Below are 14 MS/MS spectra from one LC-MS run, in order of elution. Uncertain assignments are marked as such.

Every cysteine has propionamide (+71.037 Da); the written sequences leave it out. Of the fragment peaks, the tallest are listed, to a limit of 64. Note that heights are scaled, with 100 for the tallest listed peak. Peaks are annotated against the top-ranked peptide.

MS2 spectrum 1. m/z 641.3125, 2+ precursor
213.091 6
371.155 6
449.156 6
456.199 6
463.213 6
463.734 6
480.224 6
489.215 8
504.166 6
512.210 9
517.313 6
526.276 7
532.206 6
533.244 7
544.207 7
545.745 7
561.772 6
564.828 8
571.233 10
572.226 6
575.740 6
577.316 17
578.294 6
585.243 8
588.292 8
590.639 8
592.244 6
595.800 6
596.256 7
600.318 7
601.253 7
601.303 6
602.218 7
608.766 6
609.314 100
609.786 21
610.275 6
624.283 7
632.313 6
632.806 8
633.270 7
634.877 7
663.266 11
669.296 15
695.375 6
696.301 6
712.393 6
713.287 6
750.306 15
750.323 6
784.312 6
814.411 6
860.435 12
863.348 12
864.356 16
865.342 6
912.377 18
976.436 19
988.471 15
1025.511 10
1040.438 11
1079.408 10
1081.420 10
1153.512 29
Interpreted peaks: 669.296 -> y5; 784.312 -> y6; 912.377 -> y7; 1040.438 -> y8; 1153.512 -> y9; 712.393 -> b6; 988.471 -> b8; 976.436 -> y8-CH4SO; 512.210 -> y8-NH3++; 695.375 -> b6-NH3; 632.313 -> precursor-H2O++; 632.806 -> precursor-NH3++
Call: KLQQDVM[Oxidation]EM[Oxidation]K
Confidence: firm
Also possible: -
Mods: oxidation on M7 and oxidation on M9 | Formula: C52H92N14O19S2 | Precursor error: -0.0 ppm | Intensity explained: 23% | Backbone bonds with an ion: 7 of 9 | Protein match: Kinesin-like protein KIF21A (KIF21A, Q7Z4S6)

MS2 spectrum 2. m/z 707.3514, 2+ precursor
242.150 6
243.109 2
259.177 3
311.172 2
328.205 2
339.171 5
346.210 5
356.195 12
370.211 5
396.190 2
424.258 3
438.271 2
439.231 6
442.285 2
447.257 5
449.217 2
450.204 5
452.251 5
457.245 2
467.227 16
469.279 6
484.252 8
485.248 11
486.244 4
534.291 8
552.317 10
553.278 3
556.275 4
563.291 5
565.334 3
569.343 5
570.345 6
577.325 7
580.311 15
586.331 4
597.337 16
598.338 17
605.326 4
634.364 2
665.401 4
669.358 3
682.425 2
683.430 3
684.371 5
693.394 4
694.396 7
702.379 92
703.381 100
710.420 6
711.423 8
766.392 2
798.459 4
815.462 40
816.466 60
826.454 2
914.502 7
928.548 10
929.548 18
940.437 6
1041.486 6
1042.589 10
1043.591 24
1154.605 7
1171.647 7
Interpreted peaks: 553.278 -> y4; 766.392 -> y6; 940.437 -> y7; 1041.486 -> y8
Call: TGTLTCNVMQFK
Confidence: good
Also possible: -
Mods: only the fixed ones | Formula: C60H100N16O19S2 | Precursor error: +6.4 ppm | Intensity explained: 3% | Backbone bonds with an ion: 4 of 11 | Protein match: Phospholipid-transporting ATPase IA (ATP8A1, Q9Y2Q0)
Apparently also in the isolation window: GALQNIIPASTGAAK (2+, m/z 706.40): 242.150 -> b3; 346.210 -> y4; 370.211 -> b4; 447.257 -> y5; 484.252 -> b5; 534.291 -> y6; 597.337 -> b6; 605.326 -> y7; 702.379 -> y8; 710.420 -> b7; 815.462 -> y9; 928.548 -> y10; 1042.589 -> y11

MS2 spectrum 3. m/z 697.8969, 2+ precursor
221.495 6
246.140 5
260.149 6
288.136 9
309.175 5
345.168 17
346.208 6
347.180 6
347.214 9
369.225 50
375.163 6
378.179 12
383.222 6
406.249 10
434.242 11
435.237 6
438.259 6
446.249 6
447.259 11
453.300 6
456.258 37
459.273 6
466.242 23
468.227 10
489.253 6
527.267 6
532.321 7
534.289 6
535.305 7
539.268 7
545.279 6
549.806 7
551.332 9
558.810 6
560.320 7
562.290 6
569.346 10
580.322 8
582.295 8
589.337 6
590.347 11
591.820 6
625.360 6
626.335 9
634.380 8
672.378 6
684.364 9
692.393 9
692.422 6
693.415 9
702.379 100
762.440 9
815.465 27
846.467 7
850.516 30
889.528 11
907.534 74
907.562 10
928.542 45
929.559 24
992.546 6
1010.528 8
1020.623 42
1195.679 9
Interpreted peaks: 456.258 -> y4; 569.346 -> y5; 850.516 -> y8; 907.534 -> y9; 1020.623 -> y10; 375.163 -> b3; 545.279 -> b5; 551.332 -> y5-H2O; 889.528 -> y9-H2O; 527.267 -> b5-H2O; 580.322 -> b11-H2O++; 347.180 -> a3
Call: SLCLGPALIHTAK
Confidence: good
Also possible: -
Mods: only the fixed ones | Formula: C62H107N17O17S | Precursor error: +2.9 ppm | Intensity explained: 28% | Backbone bonds with an ion: 5 of 12 | Protein match: Succinate dehydrogenase cytochrome b560 subunit, mitochondrial (SDHC, Q99643)

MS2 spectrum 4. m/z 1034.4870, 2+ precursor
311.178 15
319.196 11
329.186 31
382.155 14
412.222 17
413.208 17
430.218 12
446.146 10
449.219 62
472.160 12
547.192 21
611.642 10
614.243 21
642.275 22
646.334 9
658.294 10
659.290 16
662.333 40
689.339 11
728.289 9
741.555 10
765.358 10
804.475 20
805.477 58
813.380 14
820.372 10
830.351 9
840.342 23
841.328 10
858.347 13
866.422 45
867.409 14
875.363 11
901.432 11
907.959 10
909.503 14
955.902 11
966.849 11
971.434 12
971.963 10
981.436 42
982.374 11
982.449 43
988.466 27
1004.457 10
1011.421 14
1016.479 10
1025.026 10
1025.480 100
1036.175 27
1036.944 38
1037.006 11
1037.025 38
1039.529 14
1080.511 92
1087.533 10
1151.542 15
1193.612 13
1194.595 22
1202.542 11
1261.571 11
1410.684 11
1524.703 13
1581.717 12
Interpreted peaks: 449.219 -> y3; 662.333 -> y5; 866.422 -> y7; 981.436 -> y8; 1080.511 -> y9; 1193.612 -> y10; 1524.703 -> y13; 1581.717 -> y14; 329.186 -> b3; 659.290 -> b7; 875.363 -> b9; 988.466 -> b10; 1087.533 -> b11; 1202.542 -> b12; 311.178 -> b3-H2O; 412.222 -> b4-H2O; 413.208 -> b4-NH3; 642.275 -> b7-NH3; 858.347 -> b9-NH3; 971.434 -> b10-NH3; 1025.480 -> precursor-H2O++
Call: QTVTGGDSEIVDGFNVCQK
Confidence: firm
Also possible: -
Mods: only the fixed ones | Formula: C86H138N24O33S | Precursor error: +0.8 ppm | Intensity explained: 48% | Backbone bonds with an ion: 10 of 18 | Protein match: Gamma-butyrobetaine dioxygenase (BBOX1, O75936)

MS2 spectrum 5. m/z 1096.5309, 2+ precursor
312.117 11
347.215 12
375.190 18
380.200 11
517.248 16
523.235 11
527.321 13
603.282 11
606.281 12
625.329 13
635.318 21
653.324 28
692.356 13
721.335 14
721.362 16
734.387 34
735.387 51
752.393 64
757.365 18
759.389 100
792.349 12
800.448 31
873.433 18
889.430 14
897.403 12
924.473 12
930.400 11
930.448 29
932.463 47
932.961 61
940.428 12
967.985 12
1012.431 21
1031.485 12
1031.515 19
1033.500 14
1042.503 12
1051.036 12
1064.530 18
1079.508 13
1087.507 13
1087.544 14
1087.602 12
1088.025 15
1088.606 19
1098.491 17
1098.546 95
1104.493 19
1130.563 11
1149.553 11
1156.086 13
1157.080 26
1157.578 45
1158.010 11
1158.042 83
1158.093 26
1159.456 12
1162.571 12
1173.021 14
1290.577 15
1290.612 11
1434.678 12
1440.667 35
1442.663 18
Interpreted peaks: 759.389 -> y7; 873.433 -> y8; 930.448 -> y9; 1130.563 -> y11; 1440.667 -> y13; 932.463 -> y17++; 967.985 -> y18++; 653.324 -> b6; 752.393 -> b7; 312.117 -> b3-NH3; 635.318 -> b6-H2O; 734.387 -> b7-H2O; 625.329 -> a6; 1064.530 -> precursor-CH4SO++; 1088.025 -> precursor-NH3++; 932.961 -> y17++ 13C
Call: EQAPNLVYM[Oxidation]VTGNPASDEIK
Confidence: good
Also possible: -
Mods: oxidation on M9 | Formula: C94H150N24O34S | Precursor error: +0.2 ppm | Intensity explained: 36% | Backbone bonds with an ion: 8 of 19 | Protein match: von Willebrand factor (VWF, P04275)

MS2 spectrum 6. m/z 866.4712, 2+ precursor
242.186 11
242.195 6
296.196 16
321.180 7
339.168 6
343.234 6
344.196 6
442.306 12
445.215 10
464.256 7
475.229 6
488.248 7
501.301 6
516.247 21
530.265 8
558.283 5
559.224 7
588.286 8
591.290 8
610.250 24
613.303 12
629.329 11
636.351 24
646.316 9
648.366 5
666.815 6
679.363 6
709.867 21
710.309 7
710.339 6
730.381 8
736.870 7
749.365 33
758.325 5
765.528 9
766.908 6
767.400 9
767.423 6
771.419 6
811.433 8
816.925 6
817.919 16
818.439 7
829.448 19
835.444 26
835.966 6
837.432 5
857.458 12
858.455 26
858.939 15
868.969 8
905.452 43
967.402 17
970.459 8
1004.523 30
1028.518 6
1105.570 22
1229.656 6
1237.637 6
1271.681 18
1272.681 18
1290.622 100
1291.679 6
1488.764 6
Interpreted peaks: 321.180 -> y3; 610.250 -> y5; 967.402 -> y8; 1290.622 -> y11; 709.867 -> y12++; 816.925 -> y14++; 442.306 -> b4; 765.528 -> b7; 588.286 -> y10-H2O++; 296.196 -> b3-H2O; 857.458 -> precursor-H2O++; 343.234 -> internal-TLK
Call: VTLKPILDEICDSSK
Confidence: good
Also possible: -
Mods: only the fixed ones | Formula: C75H130N18O26S | Precursor error: +8.9 ppm | Intensity explained: 29% | Backbone bonds with an ion: 6 of 14 | Protein match: Ras GTPase-activating protein 2 (RASA2, Q15283)
Apparently also in the isolation window: VPTM[Oxidation]ALTVGVGTVMDAR (2+, m/z 867.46): 445.215 -> b4; 516.247 -> b5; 591.290 -> y5; 730.381 -> b7; 749.365 -> y7; 829.448 -> b8; 905.452 -> y9; 1004.523 -> y10; 1105.570 -> y11

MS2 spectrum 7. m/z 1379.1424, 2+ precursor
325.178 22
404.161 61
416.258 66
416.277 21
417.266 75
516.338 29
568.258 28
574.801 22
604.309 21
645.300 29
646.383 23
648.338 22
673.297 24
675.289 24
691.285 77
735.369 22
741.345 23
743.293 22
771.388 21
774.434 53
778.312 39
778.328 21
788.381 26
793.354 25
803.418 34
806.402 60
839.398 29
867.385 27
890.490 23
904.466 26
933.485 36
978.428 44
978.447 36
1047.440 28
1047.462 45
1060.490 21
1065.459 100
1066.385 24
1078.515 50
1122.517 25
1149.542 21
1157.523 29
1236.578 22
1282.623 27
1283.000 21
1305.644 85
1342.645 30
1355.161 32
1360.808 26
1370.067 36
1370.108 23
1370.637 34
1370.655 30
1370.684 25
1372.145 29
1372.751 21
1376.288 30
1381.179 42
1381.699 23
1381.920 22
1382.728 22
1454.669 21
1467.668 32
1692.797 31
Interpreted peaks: 416.258 -> y3; 774.434 -> y6; 1692.797 -> y13; 691.285 -> b5; 778.312 -> b6; 978.428 -> b8; 1065.459 -> b9; 1060.490 -> y8-NH3; 1047.462 -> b9-H2O; 1370.108 -> precursor-H2O++; 1370.637 -> precursor-NH3++
Call: WTCTQSSISPQYNICEQMVQIR
Confidence: good
Also possible: -
Mods: only the fixed ones | Formula: C117H185N33O38S3 | Precursor error: -0.7 ppm | Intensity explained: 25% | Backbone bonds with an ion: 6 of 21 | Protein match: Cytoplasmic FMR1-interacting protein 2 (CYFIP2, Q96F07)

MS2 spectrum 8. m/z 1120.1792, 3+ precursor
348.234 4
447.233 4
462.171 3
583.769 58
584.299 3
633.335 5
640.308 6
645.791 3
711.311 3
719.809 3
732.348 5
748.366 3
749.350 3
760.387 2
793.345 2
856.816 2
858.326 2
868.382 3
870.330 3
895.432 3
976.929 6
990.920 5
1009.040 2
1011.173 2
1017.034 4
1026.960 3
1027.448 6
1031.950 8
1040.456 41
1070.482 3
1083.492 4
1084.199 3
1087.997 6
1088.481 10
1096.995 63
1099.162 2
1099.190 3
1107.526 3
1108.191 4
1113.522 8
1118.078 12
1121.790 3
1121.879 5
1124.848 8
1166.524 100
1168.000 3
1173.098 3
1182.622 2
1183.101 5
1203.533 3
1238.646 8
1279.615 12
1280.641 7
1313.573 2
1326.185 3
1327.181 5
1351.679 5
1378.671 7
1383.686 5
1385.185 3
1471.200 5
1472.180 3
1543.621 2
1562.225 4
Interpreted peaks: 447.233 -> y4; 633.335 -> y6; 748.366 -> y7; 895.432 -> y8; 1166.524 -> y10; 583.769 -> y10++; 1279.615 -> y11; 640.308 -> y11++; 1378.671 -> y12; 462.171 -> b4; 719.809 -> b13++; 990.920 -> b17++; 1040.456 -> b18++; 1096.995 -> b19++; 711.311 -> b13-NH3++; 1031.950 -> b18-NH3++; 1087.997 -> b19-H2O++; 1088.481 -> b19-NH3++
Call: GM[Oxidation]QELGVHPDQETYTDYVIPCFDSVNSAR
Confidence: good
Also possible: -
Mods: oxidation on M2 | Formula: C144H216N38O51S2 | Precursor error: +7.1 ppm | Intensity explained: 65% | Backbone bonds with an ion: 9 of 28 | Protein match: Leucine-rich PPR motif-containing protein, mitochondrial (LRPPRC, P42704)

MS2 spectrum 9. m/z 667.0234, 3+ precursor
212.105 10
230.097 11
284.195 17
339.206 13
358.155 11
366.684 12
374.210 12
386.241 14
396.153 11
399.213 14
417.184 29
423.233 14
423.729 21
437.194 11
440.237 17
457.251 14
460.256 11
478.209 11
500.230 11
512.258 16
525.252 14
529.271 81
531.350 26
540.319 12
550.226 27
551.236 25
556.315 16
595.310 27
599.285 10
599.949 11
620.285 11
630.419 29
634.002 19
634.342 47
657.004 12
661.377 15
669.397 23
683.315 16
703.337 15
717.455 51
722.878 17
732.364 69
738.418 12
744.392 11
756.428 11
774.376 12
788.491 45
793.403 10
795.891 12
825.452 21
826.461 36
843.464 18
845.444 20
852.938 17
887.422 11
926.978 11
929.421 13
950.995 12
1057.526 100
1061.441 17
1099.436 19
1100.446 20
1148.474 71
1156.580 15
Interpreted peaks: 595.310 -> y5; 732.364 -> y6; 366.684 -> y6++; 845.444 -> y7; 423.233 -> y7++; 1057.526 -> y9; 529.271 -> y9++; 1156.580 -> y10; 795.891 -> y14++; 634.002 -> y17+++; 556.315 -> b5; 669.397 -> b6; 756.428 -> b7; 843.464 -> b8; 926.978 -> b17++; 738.418 -> b7-H2O; 825.452 -> b8-H2O; 374.210 -> internal-IM[Oxidation]L; 683.315 -> internal-PDLHGY
Call: VPVIM[Oxidation]LSSVPDLHGYIDK
Confidence: firm
Also possible: -
Mods: oxidation on M5 | Formula: C91H147N21O27S | Precursor error: -0.6 ppm | Intensity explained: 37% | Backbone bonds with an ion: 11 of 17 | Protein match: Guanine nucleotide exchange factor DBS (MCF2L, O15068)

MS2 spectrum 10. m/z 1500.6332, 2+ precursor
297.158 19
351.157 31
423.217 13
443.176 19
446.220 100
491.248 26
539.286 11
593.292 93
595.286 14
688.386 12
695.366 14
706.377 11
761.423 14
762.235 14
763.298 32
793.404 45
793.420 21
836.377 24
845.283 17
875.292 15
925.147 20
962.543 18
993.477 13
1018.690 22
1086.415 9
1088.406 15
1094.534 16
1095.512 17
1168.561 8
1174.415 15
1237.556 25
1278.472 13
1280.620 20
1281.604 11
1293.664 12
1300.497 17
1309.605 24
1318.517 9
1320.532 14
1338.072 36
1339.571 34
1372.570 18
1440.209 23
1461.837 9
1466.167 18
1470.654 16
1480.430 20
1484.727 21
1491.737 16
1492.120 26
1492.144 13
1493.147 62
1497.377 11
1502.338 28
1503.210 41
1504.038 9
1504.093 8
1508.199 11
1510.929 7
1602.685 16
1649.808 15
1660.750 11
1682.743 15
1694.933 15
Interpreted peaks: 446.220 -> y3; 593.292 -> y4; 706.377 -> y5; 793.404 -> y6; 993.477 -> y8; 1094.534 -> y9; 1280.620 -> y10; 1682.743 -> y13; 1338.072 -> y21++; 539.286 -> b5; 1318.517 -> b11; 1086.415 -> b9-H2O; 1300.497 -> b11-H2O; 1492.144 -> precursor-NH3++
Call: EPVVNDEM[Oxidation]CDVCEVWTAESLFPCR
Confidence: good
Also possible: -
Mods: oxidation on M8 | Formula: C127H194N32O44S4 | Precursor error: -9.7 ppm | Intensity explained: 30% | Backbone bonds with an ion: 10 of 23 | Protein match: PHD finger protein 24 (PHF24, Q9UPV7)

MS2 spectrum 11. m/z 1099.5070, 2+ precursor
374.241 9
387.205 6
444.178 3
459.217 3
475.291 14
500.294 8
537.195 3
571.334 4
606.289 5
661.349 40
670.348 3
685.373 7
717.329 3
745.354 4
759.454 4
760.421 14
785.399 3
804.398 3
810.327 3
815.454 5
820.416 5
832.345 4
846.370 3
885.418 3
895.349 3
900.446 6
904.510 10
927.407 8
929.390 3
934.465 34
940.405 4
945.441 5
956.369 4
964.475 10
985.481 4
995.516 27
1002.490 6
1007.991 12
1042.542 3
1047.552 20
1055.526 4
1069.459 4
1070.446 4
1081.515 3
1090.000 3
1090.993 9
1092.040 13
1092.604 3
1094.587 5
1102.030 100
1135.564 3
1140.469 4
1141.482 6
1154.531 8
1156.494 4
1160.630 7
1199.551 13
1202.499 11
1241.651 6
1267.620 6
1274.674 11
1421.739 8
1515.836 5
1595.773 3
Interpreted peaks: 940.405 -> y7; 1069.459 -> y8; 1140.469 -> y9; 717.329 -> b6; 832.345 -> b7; 945.441 -> b8; 387.205 -> y3-NH3; 927.407 -> b8-H2O; 1090.993 -> precursor-NH3++
Call: VCDNTLDIIAEYDEEWAK
Confidence: good
Also possible: -
Mods: only the fixed ones | Formula: C96H144N22O35S | Precursor error: +5.0 ppm | Intensity explained: 8% | Backbone bonds with an ion: 6 of 17 | Protein match: Kinesin-associated protein 3 (KIFAP3, Q92845)

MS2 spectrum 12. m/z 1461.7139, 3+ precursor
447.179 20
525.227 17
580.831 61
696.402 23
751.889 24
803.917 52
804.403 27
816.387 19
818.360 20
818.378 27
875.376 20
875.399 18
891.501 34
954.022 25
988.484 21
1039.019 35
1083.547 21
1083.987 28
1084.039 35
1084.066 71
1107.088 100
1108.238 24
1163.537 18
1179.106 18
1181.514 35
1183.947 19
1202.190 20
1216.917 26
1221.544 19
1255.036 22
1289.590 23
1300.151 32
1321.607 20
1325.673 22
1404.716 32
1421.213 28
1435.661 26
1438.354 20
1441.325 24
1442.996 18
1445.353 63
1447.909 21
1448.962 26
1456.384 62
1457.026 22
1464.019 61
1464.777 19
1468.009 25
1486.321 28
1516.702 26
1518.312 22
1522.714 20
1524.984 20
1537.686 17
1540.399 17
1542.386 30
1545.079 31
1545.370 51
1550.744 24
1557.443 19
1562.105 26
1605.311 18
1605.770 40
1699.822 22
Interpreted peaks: 891.501 -> y8; 580.831 -> y11++; 803.917 -> y15++; 1083.547 -> y19++; 1605.311 -> y29++; 818.360 -> b7; 875.399 -> b8; 988.484 -> b9; 751.889 -> y14-NH3++; 525.227 -> b5-H2O
Call: VQADEQFGIWLDSSSPEQTVPYLWSEETPATPIGQAIHR
Confidence: tentative
Also possible: -

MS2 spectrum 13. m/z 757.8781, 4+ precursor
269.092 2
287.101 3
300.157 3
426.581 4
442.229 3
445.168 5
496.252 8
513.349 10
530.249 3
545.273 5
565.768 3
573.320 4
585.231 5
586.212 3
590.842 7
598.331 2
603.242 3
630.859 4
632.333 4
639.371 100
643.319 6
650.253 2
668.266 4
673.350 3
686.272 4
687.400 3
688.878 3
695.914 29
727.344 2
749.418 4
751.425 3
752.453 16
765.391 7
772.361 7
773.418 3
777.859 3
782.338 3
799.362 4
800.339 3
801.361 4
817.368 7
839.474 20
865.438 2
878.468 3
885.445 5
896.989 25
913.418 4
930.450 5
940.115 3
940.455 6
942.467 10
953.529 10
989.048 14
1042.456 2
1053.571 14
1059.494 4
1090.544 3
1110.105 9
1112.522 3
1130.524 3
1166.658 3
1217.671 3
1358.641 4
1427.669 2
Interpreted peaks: 496.252 -> y4; 643.319 -> y5; 772.361 -> y6; 885.445 -> y7; 942.467 -> y8; 545.273 -> y9++; 940.455 -> y16++; 632.333 -> b11++; 688.878 -> b12++
Call: VLLDAVCNHLNLVEGDYFGLEFPDHK
Confidence: good
Also possible: -
Mods: only the fixed ones | Formula: C138H206N34O41S | Precursor error: +1.1 ppm | Intensity explained: 12% | Backbone bonds with an ion: 9 of 25 | Protein match: FERM, ARHGEF and pleckstrin domain-containing protein 1 (FARP1, Q9Y4F1)

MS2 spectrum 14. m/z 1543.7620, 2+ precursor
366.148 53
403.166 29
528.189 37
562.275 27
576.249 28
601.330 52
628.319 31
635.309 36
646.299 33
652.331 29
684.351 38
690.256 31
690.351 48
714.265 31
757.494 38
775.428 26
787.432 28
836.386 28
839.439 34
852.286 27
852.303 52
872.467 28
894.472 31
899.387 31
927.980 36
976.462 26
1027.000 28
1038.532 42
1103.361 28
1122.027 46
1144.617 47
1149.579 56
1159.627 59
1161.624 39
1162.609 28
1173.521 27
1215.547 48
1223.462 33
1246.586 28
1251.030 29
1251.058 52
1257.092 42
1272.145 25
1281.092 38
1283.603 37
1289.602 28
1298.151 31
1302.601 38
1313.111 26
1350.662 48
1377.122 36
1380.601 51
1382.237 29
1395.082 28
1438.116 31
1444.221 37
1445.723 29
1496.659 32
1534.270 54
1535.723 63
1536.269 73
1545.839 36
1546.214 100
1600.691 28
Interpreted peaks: 1159.627 -> b10; 628.319 -> y5-NH3
Call: LITWYNPLSAPELELDQAGENSVANWR
Confidence: tentative
Also possible: GGSPRSQASRPHINSALYVEDKAISDCR as its M+1 isotope (speculative)
Different peptides fit this precursor.

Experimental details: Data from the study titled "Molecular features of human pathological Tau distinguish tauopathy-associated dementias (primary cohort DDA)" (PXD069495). Taxon: Homo sapiens. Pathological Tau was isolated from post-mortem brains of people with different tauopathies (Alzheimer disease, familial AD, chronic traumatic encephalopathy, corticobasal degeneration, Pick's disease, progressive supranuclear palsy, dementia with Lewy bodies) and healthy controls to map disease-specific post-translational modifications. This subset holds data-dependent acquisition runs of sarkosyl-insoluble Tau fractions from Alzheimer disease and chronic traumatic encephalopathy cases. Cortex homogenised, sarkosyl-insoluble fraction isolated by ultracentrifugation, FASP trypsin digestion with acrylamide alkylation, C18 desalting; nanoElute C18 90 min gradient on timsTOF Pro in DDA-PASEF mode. Digestion protease: trypsin. For these measurements the instrument was timsTOF Pro.